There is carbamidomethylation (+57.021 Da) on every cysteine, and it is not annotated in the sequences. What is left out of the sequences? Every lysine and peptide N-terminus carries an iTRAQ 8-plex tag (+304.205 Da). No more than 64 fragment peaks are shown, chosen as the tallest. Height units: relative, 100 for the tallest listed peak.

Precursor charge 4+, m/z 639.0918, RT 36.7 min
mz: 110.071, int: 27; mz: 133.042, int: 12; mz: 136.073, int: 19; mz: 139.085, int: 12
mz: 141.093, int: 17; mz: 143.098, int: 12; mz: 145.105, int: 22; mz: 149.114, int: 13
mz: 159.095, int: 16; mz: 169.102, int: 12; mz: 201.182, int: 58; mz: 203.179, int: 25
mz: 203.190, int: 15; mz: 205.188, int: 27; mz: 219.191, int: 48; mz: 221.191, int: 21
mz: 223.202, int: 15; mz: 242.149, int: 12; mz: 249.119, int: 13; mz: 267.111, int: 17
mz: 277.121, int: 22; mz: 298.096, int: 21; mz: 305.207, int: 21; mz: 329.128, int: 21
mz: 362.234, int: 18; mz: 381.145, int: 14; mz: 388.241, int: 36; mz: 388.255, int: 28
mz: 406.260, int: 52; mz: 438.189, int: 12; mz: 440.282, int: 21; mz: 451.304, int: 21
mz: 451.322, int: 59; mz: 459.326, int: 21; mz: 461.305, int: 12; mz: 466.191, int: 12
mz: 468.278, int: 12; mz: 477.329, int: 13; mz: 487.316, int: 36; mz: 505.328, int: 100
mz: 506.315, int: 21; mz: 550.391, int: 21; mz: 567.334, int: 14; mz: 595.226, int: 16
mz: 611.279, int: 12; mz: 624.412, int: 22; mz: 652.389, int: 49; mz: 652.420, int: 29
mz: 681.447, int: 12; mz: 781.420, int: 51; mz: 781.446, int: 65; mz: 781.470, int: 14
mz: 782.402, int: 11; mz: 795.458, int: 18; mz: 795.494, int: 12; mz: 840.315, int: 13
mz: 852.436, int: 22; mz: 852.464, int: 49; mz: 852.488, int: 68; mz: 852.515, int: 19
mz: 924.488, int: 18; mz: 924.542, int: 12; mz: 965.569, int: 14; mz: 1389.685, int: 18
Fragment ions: y1 at 451.322, y2 at 550.391, y4 at 795.458, y9 at 1389.685, b1 at 406.260, b2 at 505.328, b3 at 652.389, b4 at 781.446, b5 at 852.488, b6 at 965.569, b2-H2O at 487.316, a2 at 477.329, a3 at 624.412, internal PAC at 329.128, internal PACH at 466.191, imm H at 110.071, imm C(cam) at 133.042
Leading candidate: TVFEALQAPACHENMVK
Estimated confidence: 0.99
Modifications: only the fixed ones
Formula: C98[13C]14H181N29[15N]2O32S2
Theoretical neutral mass: 2552.3341 Da
Error: +1.6 ppm
Share of listed intensity explained: 39%
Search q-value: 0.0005
Protein: AP-2 complex subunit alpha (AP2A1, A0ABI7ZEH1)
Location: 482-498
Protein's organism: Felis catus

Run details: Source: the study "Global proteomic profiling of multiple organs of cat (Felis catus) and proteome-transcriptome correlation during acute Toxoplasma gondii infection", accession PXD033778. The sample under study is from Felis catus. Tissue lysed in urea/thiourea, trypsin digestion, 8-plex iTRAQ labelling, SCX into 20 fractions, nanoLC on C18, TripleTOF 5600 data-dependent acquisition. The sample: time: 7 days post-infection. enzyme=trypsin. Analysis was carried out on TripleTOF 5600.